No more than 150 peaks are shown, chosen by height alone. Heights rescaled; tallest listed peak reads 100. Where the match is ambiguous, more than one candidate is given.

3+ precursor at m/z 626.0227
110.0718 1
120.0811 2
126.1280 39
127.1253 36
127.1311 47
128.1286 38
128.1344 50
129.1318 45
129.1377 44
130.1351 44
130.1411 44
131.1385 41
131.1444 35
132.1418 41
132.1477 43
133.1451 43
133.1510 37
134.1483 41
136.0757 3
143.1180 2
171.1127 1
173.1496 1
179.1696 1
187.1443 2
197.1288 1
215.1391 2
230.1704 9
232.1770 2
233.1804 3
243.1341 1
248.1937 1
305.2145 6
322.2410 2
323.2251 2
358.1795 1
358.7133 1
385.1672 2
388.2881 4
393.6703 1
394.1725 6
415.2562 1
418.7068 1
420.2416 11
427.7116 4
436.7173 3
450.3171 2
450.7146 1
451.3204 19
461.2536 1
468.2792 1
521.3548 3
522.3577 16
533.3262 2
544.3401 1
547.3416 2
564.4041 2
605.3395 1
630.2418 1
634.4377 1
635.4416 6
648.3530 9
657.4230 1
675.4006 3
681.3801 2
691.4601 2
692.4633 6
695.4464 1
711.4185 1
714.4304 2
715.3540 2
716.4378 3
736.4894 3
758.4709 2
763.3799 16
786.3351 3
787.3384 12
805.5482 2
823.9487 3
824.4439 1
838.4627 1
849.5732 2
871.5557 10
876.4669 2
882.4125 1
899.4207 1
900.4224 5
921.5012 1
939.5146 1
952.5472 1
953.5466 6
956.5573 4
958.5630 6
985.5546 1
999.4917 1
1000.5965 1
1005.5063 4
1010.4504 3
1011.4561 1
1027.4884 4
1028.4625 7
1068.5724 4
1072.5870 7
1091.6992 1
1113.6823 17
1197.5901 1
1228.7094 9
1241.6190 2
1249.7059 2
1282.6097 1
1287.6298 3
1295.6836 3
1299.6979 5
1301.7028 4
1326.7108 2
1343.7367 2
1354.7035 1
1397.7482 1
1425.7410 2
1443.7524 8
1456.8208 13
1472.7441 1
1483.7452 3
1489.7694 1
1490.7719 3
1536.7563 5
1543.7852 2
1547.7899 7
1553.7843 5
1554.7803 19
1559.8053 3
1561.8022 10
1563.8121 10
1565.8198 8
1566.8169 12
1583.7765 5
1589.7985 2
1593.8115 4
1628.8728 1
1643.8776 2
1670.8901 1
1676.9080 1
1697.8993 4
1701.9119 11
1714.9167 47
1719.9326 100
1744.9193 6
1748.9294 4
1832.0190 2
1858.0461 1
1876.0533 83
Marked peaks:
126.1280	reporter ion
127.1253	reporter ion
127.1311	reporter ion
128.1286	reporter ion
128.1344	reporter ion
129.1318	reporter ion
129.1377	reporter ion
130.1351	reporter ion
130.1411	reporter ion
131.1385	reporter ion
131.1444	reporter ion
132.1418	reporter ion
132.1477	reporter ion
133.1451	reporter ion
133.1510	reporter ion
134.1483	reporter ion
305.2145	tag ion
420.2416	b1
451.3204	y1
522.3577	y2
533.3262	b2
635.4416	y3
648.3530	b3
736.4894	y4
763.3799	b4
849.5732	y5
876.4669	b5
999.4917	a6
1000.5965	y6
1027.4884	b6
1113.6823	y7
1228.7094	y8
1241.6190	b8
1326.7108	y9-NH3
1343.7367	y9
1354.7035	b9
1397.7482	a10
1425.7410	b10
1456.8208	y10
1876.0533	prec
Leading candidate: (+304.21)-DIDDLEITLAK(+304.21) and a sodium ion in place of a proton (+21.982 Da), position not fixed by the fragments - 45%; (+304.21)-DIDDLELTLAK(+304.21) plus a sodium ion in place of a proton (+21.982 Da), site not determined - 45%
Neutral mass: 1875.046 Da

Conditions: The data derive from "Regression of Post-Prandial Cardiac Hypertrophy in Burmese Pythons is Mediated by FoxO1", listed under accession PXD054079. The specimen is from Python bivittatus. Sample details: material: heart ventricle tissue; mixed: pooled feeding timepoints (TMT multiplex). The protein sample was treated with trypsin for digestion. Source instrument: Q Exactive HF-X. These are deconvoluted peaks, so an ion of higher charge, the precursor included, can appear at its 1+ m/z.